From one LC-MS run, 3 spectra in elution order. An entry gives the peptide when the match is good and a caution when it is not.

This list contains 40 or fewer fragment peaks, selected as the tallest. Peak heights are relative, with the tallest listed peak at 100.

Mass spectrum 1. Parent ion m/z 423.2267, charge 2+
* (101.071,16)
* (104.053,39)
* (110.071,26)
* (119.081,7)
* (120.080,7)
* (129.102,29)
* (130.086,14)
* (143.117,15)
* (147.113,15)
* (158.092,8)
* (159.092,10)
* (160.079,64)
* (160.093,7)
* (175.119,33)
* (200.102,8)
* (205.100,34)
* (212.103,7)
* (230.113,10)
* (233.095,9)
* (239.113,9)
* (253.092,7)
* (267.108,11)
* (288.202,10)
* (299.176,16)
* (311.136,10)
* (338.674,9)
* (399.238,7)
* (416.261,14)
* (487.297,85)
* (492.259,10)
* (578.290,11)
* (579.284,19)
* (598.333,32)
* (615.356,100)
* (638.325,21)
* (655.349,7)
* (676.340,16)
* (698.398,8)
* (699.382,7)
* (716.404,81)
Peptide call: unidentified

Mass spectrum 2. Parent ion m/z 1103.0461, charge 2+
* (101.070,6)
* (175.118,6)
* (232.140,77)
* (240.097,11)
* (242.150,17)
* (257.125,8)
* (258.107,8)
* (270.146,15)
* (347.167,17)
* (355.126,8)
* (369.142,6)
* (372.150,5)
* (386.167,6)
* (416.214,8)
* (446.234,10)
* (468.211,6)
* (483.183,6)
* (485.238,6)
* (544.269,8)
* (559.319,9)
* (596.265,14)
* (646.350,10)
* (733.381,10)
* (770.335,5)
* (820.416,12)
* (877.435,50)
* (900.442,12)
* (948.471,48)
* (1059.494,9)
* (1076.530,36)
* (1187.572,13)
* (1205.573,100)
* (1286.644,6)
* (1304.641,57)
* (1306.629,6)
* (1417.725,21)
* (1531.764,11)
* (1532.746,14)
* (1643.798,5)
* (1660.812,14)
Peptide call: none found

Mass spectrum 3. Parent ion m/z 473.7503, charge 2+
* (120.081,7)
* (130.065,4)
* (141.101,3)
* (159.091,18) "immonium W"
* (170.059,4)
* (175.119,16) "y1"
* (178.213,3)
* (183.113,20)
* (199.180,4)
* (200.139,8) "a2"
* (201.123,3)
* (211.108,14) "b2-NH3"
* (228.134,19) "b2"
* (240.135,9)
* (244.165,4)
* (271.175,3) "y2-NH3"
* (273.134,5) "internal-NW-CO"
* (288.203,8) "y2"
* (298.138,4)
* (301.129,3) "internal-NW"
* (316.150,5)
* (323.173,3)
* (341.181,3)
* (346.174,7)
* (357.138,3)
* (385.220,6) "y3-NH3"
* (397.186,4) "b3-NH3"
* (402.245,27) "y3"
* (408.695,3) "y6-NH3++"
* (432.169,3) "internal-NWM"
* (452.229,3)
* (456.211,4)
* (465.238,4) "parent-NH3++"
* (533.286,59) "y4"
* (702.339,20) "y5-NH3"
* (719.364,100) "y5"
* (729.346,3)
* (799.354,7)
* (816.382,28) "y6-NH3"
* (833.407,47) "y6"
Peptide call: LNWMNLR
Conf.: 98%
Formula: C42H67N13O10S
Calculated monoisotopic mass: 945.4855 Da
Cleavages seen: 6 of 6
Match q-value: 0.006

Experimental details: The protein sample was treated with trypsin for digestion. Acquisition instrument: Orbitrap Fusion Lumos.